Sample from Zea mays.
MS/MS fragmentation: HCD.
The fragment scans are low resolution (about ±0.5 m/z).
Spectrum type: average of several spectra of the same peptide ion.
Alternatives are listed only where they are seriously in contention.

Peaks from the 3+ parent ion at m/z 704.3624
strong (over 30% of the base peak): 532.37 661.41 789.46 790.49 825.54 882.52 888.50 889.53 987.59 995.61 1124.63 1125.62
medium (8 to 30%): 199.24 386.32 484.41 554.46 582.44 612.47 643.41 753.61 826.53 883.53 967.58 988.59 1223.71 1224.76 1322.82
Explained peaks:
ion	m/z
y4	532.37
y5	661.41
y6	789.46
y7	888.50
y8	987.59
b5	582.44
b8	825.54
b9	882.52
b10	995.61
b11	1124.63
b12	1223.71
b12++	612.47
b13	1322.82
y3-NH3	386.32
y5-H2O	643.41
a10	967.58
a5 or b11-NH3++	554.46
b8 M+1	826.53
b9 M+1	883.53
y7 M+1	889.53
y8 M+1	988.59
b11 M+1	1125.62
b12 M+1	1224.76
Match: RVPQTAGDGLEVVQEEVER (0.99)
Modified residues: none; Theoretical neutral mass: 2110.0655 Da; Bonds covered: 9 of 18